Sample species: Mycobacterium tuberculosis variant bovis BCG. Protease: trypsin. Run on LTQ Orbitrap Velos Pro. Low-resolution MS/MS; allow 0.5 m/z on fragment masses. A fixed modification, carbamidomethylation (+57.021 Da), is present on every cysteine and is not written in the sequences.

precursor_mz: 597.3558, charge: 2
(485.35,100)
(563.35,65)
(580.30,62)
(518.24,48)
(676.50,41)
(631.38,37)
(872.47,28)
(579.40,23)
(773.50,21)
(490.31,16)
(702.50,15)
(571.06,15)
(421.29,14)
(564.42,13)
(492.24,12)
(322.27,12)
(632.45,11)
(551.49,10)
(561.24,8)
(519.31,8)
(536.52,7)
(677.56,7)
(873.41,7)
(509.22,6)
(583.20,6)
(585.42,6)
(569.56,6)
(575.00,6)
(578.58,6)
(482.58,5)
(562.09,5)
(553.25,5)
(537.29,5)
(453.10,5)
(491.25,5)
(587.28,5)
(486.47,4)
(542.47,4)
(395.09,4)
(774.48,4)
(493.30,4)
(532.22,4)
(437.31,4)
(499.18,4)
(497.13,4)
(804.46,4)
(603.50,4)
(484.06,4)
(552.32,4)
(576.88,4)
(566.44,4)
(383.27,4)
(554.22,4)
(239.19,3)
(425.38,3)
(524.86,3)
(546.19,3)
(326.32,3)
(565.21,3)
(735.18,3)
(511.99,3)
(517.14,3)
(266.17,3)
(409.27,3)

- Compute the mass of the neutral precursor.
  The m/z less the proton mass (1.00728), all multiplied by 2, is 1192.697 Da.

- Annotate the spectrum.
  y2 or b3 at 322.27 | y3 at 421.29 | y9^2 at 485.35 | a5 at 490.31 | y4 at 492.24 | y4 iso1 at 493.30 | b5 at 518.24 | b5 iso1 at 519.31 | y5 at 563.35 | y5 iso1 at 564.42 | b6 at 631.38 | b6 iso1 at 632.45 | y6 at 676.50 | y6 iso1 at 677.56 | b7 at 702.50 | b8 at 773.50 | b8 iso1 at 774.48 | y8 or b9 at 872.47

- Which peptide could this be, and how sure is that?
  (pyro)-QLPPVIAAVFR 99%

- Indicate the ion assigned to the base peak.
  mz=485.35; ion=y9^2; description=the last 9 residues (PPVIAAVFR), charge 2+

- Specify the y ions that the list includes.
  y3, y4, y5, y6 and y9.

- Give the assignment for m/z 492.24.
  The ion y4 gives the peak at m/z 492.24; it corresponds to the last 4 residues (AVFR), charge 1+.